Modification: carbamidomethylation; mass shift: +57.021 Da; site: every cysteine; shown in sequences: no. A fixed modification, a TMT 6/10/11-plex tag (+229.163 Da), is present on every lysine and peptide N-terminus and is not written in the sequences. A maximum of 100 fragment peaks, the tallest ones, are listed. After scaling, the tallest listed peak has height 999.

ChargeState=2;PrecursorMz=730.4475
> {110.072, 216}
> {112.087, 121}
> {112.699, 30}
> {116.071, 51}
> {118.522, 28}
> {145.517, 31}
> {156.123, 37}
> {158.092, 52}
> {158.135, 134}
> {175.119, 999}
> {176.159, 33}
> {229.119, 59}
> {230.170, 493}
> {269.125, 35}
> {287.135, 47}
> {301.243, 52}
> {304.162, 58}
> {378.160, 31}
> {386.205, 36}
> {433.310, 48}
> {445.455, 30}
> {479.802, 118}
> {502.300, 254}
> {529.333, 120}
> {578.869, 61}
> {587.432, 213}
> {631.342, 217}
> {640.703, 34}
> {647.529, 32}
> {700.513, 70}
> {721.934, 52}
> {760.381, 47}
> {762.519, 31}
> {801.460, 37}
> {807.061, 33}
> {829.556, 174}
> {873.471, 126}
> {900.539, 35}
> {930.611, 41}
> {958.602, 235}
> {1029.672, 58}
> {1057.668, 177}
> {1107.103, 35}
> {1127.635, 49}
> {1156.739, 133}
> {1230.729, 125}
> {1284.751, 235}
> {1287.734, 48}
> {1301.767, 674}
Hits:
- KIEEVVER (firm, 99%)
Modifications: only the fixed ones; Formula: C59[13C]8H116N14[15N]2O19; Monoisotopic mass: 1458.8812 Da; Explained intensity: 64%; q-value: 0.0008; Protein: Aldehyde dehydrogenase X, mitochondrial (ALDH1B1, P30837); Residues: 429-436; Protein's organism: Homo sapiens; Observed mass: 1458.880 Da; Order taken from the database: none
Explained peaks:
- immonium R-NH3, 112.087
- y1-NH3+, 158.092
- y1+, 175.119
- int(EV), 229.119
- tag ion, 230.170
- y2-NH3+, 287.135
- y2+, 304.162
- y3-NH3+, 386.205
- b4++, 479.802
- y4+, 502.300
- b5++, 529.333
- b6++, 578.869
- b1+, 587.432
- y5+, 631.342
- b2+, 700.513
- p-NH3++, 721.934
- y6+, 760.381
- b3+, 829.556
- y7+, 873.471
- b4+, 958.602
- a5+, 1029.672
- b5+, 1057.668
- b6+, 1156.739

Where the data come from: Species: Homo sapiens. Experimental condition: material: lysate mix of HEK293, K-562, HepG2 cells and placenta; method: kinobeads pull-down, TMT labelled. Digestion: trypsin.